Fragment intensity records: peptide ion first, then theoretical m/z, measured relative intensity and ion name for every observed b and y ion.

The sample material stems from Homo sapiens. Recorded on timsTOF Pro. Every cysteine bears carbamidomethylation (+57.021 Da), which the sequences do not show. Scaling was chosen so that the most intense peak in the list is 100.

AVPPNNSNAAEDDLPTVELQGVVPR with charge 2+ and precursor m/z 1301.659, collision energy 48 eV
• peak 371.240 / 50 <y3>
• peak 527.330 / 53 <y5>
• peak 655.389 / 100 <y6>
• peak 794.379 / 30 <b8>
• peak 897.515 / 38 <y8>
• peak 936.453 / 43 <b10>
• peak 996.584 / 54 <y9>
• peak 1065.496 / 38 <b11>
• peak 1307.768 / 7 <y12>
• peak 1408.634 / 35 <b14>
• peak 1537.822 / 12 <y14>

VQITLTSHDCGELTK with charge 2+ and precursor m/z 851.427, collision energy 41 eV
• peak 228.134 / 91 <b2>
• peak 341.218 / 60 <b3>
• peak 442.266 / 72 <b4>
• peak 547.309 / 100 <y5>
• peak 656.398 / 59 <b6>
• peak 707.339 / 70 <y6>
• peak 959.425 / 34 <y8>
• peak 995.516 / 47 <b9>
• peak 1046.457 / 40 <y9>
• peak 1147.505 / 66 <y10>
• peak 1260.589 / 19 <y11>
• peak 1361.637 / 17 <y12>
• peak 1474.721 / 42 <y13>

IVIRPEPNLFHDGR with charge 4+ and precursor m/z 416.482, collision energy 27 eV
• peak 232.140 / 61 <y2>
• peak 347.167 / 89 <y3>
• peak 484.226 / 69 <y4>
• peak 631.295 / 100 <y5>
• peak 708.440 / 71 <b6>
• peak 744.379 / 20 <y6>
• peak 858.422 / 70 <y7>
• peak 919.536 / 80 <b8>
• peak 1181.570 / 45 <y10>

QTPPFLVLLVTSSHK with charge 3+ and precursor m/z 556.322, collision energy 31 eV
• peak 284.172 / 42 <y2>
• peak 424.219 / 54 <b4>
• peak 458.236 / 23 <y4>
• peak 559.283 / 46 <y5>
• peak 658.352 / 29 <y6>
• peak 670.900 / 51 <y12++>
• peak 684.372 / 60 <b6>
• peak 719.427 / 100 <y13++>
• peak 771.436 / 56 <y7>
• peak 783.440 / 66 <b7>
• peak 884.520 / 76 <y8>
• peak 896.524 / 47 <b8>
• peak 983.588 / 28 <y9>

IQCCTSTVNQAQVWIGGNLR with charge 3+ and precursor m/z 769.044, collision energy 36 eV
• peak 402.181 / 17 <b3>
• peak 402.246 / 44 <y3>
• peak 459.267 / 58 <y4>
• peak 516.289 / 42 <y5>
• peak 562.211 / 28 <b4>
• peak 629.373 / 58 <y6>
• peak 663.259 / 23 <b5>
• peak 678.363 / 28 <y12++>
• peak 750.291 / 17 <b6>
• peak 815.452 / 100 <y7>
• peak 914.521 / 33 <y8>
• peak 950.407 / 27 <b8>
• peak 952.476 / 29 <y17++>
• peak 1042.579 / 47 <y9>
• peak 1064.450 / 27 <b9>
• peak 1113.616 / 12 <y10>
• peak 1391.604 / 35 <b12>
• peak 1490.673 / 17 <b13>

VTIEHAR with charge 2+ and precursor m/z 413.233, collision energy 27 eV
• peak 246.156 / 32 <y2>
• peak 383.215 / 67 <y3>
• peak 512.258 / 100 <y4>
• peak 625.342 / 93 <y5>
• peak 726.389 / 80 <y6>

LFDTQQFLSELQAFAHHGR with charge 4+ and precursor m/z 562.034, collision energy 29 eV
• peak 369.199 / 63 <y3>
• peak 376.187 / 40 <b3>
• peak 398.204 / 95 <y7++>
• peak 462.233 / 66 <y8++>
• peak 506.258 / 49 <y4>
• peak 518.775 / 100 <y9++>
• peak 577.295 / 41 <y5>
• peak 583.297 / 52 <y10++>
• peak 605.293 / 34 <b5>
• peak 626.813 / 76 <y11++>
• peak 683.355 / 67 <y12++>
• peak 724.364 / 66 <y6>
• peak 733.352 / 82 <b6>
• peak 756.889 / 42 <y13++>
• peak 795.401 / 65 <y7>
• peak 880.420 / 34 <b7>
• peak 923.459 / 17 <y8>
• peak 993.504 / 30 <b8>
• peak 1036.544 / 32 <y9>

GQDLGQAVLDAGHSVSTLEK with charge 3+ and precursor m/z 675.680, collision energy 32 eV
• peak 301.114 / 76 <b3>
• peak 414.198 / 52 <b4>
• peak 490.287 / 43 <y4>
• peak 514.772 / 93 <y10++>
• peak 572.286 / 58 <y11++>
• peak 577.319 / 36 <y5>
• peak 599.278 / 65 <b6>
• peak 628.828 / 72 <y12++>
• peak 678.362 / 34 <y13++>
• peak 713.880 / 93 <y14++>
• peak 763.420 / 100 <y7>
• peak 768.376 / 85 <b16++>
• peak 806.420 / 46 <y16++>
• peak 818.900 / 74 <b17++>
• peak 862.963 / 37 <y17++>
• peak 900.479 / 70 <y8>
• peak 920.476 / 48 <y18++>
• peak 957.500 / 55 <y9>
• peak 1028.537 / 26 <y10>
• peak 1143.564 / 57 <y11>
• peak 1256.648 / 46 <y12>
• peak 1355.717 / 29 <y13>

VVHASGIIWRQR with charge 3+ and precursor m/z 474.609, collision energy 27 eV
• peak 323.183 / 61 <y4++>
• peak 389.235 / 54 <b8++>
• peak 551.294 / 30 <b6>
• peak 560.325 / 72 <b10++>
• peak 612.341 / 100 <y10++>
• peak 645.358 / 50 <y4>
• peak 661.876 / 77 <y11++>
• peak 871.526 / 31 <y6>

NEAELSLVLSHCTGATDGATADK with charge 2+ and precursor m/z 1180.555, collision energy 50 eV
• peak 434.225 / 38 <y4>
• peak 562.283 / 43 <y6>
• peak 644.289 / 27 <b6>
• peak 849.395 / 31 <y9>
• peak 1167.495 / 80 <y12>
• peak 1193.616 / 26 <b11>
• peak 1391.586 / 100 <y14>